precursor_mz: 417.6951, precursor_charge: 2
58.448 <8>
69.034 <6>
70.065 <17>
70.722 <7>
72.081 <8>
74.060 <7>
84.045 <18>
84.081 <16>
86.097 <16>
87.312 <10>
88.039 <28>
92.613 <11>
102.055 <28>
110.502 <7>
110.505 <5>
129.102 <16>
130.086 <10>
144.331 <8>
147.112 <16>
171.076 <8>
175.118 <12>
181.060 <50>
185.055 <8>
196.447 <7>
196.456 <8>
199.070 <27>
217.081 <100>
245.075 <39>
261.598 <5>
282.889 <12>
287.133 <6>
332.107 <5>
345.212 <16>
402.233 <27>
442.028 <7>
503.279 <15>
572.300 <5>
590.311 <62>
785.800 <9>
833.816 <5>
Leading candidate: DESTGPTK
Confidence: firm, 99%
Competing matches: none
PTMs: none; Molecular formula: C33H55N9O16; Precursor mass error: -1.2 ppm; Intensity explained: 63%; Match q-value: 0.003; Taxon: Sparus aurata; Order not shown by the fragments: D1-E2, P6-T7
Assigned peaks: 70.065 (imm. P) | 74.060 (imm. T) | 84.045 (imm. E-H2O) | 84.081 (imm. K-NH3) | 88.039 (a1) | 102.055 (imm. E) | 129.102 (y1-H2O) | 130.086 (y1-NH3) | 147.112 (y1) | 217.081 (a2) | 245.075 (b2) | 332.107 (b3) | 345.212 (y3) | 402.233 (y4) | 503.279 (y5) | 572.300 (y6-H2O) | 590.311 (y6)

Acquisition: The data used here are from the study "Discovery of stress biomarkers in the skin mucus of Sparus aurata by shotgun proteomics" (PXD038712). Sample origin: Sparus aurata. For digestion, trypsin was used. Spectra from Q Exactive.